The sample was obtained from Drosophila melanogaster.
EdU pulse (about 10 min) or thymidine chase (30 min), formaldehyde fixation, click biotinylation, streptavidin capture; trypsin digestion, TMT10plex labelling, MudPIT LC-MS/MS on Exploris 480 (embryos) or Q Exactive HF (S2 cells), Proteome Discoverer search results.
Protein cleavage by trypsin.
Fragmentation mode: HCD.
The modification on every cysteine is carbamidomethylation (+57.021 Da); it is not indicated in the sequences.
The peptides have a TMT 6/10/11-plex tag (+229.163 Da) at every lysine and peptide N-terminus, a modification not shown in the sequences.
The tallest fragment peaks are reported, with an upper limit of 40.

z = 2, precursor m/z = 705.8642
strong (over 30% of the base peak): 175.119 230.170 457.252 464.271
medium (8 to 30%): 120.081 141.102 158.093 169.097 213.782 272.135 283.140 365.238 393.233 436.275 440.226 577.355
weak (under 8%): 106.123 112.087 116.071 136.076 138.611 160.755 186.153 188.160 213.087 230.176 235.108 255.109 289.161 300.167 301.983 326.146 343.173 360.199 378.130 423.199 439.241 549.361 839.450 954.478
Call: YAIFDDPANR (99%)
Elemental formula: C61[13C]4H96N15[15N]O19; Calculated mass: 1409.7142 Da; Matched intensity: 85%; Bonds covered: 8 of 9; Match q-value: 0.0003; Stretches of unproven order: F4-D5
Labelled peaks: 112.087 (Imm-R-NH3), 120.081 (Imm-F), 136.076 (Imm-Y), 141.102 (internal PA-CO), 158.093 (y1-NH3), 169.097 (internal PA), 175.119 (y1), 213.087 (internal DP), 230.170 (tag ion), 272.135 (y2-NH3), 283.140 (internal PAN), 289.161 (y2), 343.173 (y3-NH3), 360.199 (y3), 365.238 (a1), 378.130 (internal FDD), 393.233 (b1), 436.275 (a2), 439.241 (y4-H2O), 440.226 (y4-NH3), 457.252 (y4), 464.271 (b2), 549.361 (a3), 577.355 (b3), 839.450 (b5), 954.478 (b6)